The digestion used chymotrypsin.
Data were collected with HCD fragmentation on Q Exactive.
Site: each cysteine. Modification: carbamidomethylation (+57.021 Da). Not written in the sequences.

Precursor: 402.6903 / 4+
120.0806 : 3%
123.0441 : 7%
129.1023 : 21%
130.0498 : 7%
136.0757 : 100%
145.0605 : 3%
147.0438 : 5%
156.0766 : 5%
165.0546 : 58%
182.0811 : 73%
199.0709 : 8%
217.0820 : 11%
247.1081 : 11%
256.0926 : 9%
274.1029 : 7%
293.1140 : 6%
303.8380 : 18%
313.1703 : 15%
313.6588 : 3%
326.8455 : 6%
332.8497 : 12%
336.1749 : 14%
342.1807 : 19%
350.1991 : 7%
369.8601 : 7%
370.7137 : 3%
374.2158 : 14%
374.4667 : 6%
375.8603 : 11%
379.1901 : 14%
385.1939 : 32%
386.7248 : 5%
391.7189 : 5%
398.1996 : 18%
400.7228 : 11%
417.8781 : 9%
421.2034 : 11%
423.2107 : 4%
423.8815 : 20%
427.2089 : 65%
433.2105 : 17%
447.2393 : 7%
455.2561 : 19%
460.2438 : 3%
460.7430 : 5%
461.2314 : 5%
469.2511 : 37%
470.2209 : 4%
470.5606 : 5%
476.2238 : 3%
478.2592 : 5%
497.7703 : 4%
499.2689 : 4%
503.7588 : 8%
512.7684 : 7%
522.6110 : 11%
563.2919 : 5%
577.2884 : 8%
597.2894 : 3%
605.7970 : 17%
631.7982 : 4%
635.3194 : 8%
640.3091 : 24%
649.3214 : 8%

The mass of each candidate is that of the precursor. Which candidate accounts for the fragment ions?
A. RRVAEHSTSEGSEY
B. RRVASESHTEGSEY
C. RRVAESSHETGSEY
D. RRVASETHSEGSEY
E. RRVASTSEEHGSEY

RRVASETHSEGSEY, choice D.

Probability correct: 99%
Fragment annotation:
m/z 136.0757: imm Y
m/z 145.0605: int. GS
m/z 182.0811: y(1)
m/z 199.0709: int. SE-H2O
m/z 217.0820: int. SE
m/z 256.0926: int. SEG-H2O
m/z 274.1029: int. SEG
m/z 293.1140: y(2)-H2O
m/z 313.1703: b(8)^3+
m/z 342.1807: b(9)^3+
m/z 350.1991: b(6)^2+
m/z 385.1939: b(10)^3+
m/z 391.7189: b(7)-H2O^2+
m/z 400.7228: b(7)^2+
m/z 433.2105: b(12)^3+
m/z 460.2438: b(8)-H2O^2+
m/z 460.7430: b(8)-NH3^2+
m/z 469.2511: b(8)^2+
m/z 476.2238: b(13)^3+
m/z 503.7588: b(9)-H2O^2+
m/z 512.7684: b(9)^2+
m/z 577.2884: b(10)^2+
m/z 597.2894: b(11)-NH3^2+
m/z 605.7970: b(11)^2+
m/z 640.3091: b(12)-H2O^2+
m/z 649.3214: b(12)^2+